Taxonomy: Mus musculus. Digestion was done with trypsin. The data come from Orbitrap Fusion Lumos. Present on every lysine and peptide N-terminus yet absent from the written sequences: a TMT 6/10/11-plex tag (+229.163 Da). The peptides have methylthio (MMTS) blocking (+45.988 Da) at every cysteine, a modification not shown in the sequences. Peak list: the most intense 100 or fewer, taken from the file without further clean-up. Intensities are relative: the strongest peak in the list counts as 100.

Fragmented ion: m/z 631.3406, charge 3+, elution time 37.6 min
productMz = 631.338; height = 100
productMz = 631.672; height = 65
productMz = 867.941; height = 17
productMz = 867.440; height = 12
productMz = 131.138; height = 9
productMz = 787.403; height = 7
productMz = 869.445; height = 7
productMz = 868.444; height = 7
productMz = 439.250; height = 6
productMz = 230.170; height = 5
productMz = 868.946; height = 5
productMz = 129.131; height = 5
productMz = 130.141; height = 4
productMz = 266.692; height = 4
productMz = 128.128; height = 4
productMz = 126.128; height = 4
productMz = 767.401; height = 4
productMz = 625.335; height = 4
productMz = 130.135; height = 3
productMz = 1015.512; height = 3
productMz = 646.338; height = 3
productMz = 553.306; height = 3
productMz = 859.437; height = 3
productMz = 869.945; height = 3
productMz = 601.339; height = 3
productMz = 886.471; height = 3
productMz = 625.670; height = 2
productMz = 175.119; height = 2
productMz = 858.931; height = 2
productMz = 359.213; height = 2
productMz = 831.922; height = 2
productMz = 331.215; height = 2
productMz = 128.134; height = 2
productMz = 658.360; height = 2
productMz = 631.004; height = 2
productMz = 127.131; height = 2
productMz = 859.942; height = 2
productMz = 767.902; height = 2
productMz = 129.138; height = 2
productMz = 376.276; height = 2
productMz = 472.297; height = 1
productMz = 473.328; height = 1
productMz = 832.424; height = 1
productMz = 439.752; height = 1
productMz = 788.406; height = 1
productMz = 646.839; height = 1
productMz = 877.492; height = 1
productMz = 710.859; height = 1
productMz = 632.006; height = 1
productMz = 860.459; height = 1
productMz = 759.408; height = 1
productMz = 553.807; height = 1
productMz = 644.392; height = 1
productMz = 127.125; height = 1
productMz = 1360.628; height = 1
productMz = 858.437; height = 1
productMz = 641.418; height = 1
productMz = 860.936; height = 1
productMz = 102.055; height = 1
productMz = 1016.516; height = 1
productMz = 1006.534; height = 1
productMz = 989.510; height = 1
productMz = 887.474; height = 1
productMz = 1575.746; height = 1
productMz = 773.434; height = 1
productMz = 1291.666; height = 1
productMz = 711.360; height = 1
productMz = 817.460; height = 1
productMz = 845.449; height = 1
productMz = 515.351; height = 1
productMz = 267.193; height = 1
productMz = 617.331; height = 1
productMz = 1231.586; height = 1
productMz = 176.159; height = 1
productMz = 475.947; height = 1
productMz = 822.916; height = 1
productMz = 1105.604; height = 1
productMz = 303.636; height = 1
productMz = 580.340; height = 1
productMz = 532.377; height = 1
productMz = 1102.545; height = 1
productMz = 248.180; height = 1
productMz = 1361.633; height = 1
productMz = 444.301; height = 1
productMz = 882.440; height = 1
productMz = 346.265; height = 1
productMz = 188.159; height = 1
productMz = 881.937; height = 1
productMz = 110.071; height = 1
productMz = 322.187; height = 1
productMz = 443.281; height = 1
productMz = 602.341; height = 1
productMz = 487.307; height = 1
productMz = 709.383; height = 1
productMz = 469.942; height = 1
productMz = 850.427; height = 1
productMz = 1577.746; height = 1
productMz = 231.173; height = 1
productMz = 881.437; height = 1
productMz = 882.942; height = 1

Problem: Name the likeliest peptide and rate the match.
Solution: ELEGEVESEQ[Deamidated]KR, almost certain, 99%

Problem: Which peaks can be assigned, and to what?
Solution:
102.055  E immonium
126.128  reporter
127.125  reporter
127.131  reporter
128.128  reporter
128.134  reporter
129.131  reporter
129.138  reporter
130.135  reporter
130.141  reporter
131.138  reporter
175.119  y1+
230.170  intact tag
231.173  intact tag isotope
266.692  y2++
267.193  y2++ isotope
331.215  y3++
359.213  b1+
439.250  y5++
439.752  y5++ isotope
444.301  a2+
472.297  b2+
487.307  Q[Deamidated]K internal
515.351  y2-NH3+
532.377  y2+
553.306  y7++
553.807  y7++ isotope
601.339  b3+
602.341  b3+ isotope
625.335  parent-H2O+++
625.670  parent-H2O+++ isotope
631.338  parent+++
631.672  parent+++ isotope
632.006  parent+++ 2nd isotope
644.392  y3-NH3+
646.338  y9++
646.839  y9++ isotope
658.360  b4+
710.859  y10++
711.360  y10++ isotope
759.408  a5+
767.401  y11++
767.902  y11++ isotope
773.434  y4-NH3+
787.403  b5+
788.406  b5+ isotope
860.459  y5-NH3+
877.492  y5+
886.471  b6+
887.474  b6+ isotope
989.510  y6-NH3+
1006.534  y6+
1015.512  b7+
1016.516  b7+ isotope
1102.545  b8+
1105.604  y7+
1231.586  b9+
1291.666  y9+
1360.628  b10+
1361.633  b10+ isotope

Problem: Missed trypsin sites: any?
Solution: 1, on the C-terminal side of K11.

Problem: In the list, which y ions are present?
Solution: y1, y2, y3, y5, y6, y7, y9, y10 and y11.

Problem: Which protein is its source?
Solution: Myosin-2 (Myh2, G3UW82), residues 1828 to 1839.